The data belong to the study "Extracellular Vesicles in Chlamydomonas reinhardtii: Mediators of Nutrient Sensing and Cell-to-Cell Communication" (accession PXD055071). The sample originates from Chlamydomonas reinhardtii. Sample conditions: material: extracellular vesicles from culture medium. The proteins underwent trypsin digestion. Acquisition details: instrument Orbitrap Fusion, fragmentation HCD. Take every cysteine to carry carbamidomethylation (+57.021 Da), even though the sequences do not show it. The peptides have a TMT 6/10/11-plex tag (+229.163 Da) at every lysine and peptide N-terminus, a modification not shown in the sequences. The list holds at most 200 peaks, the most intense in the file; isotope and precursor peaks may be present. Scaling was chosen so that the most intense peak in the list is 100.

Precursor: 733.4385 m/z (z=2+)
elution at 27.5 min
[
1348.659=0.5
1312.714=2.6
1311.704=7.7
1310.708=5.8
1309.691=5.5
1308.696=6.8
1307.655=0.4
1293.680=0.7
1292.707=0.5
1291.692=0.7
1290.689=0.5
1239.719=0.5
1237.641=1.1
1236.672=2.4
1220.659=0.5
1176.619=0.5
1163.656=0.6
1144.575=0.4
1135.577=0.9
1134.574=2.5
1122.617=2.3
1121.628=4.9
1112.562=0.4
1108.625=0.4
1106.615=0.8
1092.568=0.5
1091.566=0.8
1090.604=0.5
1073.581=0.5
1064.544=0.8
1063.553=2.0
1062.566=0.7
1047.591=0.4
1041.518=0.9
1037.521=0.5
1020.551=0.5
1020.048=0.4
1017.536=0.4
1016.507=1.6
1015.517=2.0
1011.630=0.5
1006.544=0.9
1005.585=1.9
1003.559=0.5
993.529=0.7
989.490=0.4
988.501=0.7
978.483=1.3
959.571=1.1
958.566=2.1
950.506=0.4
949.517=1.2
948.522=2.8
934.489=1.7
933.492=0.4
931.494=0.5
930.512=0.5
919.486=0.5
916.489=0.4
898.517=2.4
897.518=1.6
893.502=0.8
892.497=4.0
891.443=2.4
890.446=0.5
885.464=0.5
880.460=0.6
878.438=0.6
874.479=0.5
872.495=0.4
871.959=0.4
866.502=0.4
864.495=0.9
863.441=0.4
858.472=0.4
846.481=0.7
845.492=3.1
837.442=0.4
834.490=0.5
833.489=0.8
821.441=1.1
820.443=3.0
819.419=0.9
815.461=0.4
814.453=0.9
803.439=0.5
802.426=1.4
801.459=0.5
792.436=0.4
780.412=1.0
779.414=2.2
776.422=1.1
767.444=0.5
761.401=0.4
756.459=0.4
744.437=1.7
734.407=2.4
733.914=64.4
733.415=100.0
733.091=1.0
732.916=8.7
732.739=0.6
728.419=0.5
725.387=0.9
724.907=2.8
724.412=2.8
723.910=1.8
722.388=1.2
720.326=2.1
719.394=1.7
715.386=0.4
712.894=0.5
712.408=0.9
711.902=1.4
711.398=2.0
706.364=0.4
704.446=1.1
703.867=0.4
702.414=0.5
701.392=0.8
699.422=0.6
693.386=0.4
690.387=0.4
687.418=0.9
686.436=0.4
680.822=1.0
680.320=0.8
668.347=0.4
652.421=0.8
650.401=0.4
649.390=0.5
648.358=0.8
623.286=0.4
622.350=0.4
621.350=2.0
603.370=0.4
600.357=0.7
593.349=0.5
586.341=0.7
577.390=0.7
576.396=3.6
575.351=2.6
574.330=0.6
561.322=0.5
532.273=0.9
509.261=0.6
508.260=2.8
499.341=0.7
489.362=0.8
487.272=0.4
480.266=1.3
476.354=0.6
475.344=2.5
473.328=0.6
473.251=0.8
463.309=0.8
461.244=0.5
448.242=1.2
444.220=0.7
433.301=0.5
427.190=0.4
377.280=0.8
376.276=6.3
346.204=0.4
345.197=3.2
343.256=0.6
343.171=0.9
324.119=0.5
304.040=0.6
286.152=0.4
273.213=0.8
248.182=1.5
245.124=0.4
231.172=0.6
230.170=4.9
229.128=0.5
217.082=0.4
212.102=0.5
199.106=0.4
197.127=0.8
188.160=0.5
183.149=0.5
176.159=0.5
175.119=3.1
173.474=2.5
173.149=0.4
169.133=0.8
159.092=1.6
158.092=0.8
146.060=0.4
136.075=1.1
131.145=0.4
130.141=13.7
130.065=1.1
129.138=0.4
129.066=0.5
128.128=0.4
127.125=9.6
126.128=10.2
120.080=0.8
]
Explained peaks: 376.276: y1; 489.362: y2; 652.421: y3; 767.444: y4; 487.272: b2; 600.357: b3; 699.422: b4; 814.453: b5; 1090.604: b7; 1073.581: b7-NH3; 136.075: imm. Y; 230.170: intact tag; 126.128: reporter ion; 127.125: reporter ion; 128.128: reporter ion; 129.138: reporter ion; 130.141: reporter ion; 131.145: reporter ion; 231.172: intact tag isotope; 377.280: y1 isotope; 815.461: b5 isotope
Possible identities: {"QELVDYLK": "90%"}
Modified residues: only the fixed ones | Matched intensity: 13% | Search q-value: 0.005 | From protein: Glutamate--cysteine ligase (CHLRE_02g077100v5, A8IA77) | Species: Chlamydomonas reinhardtii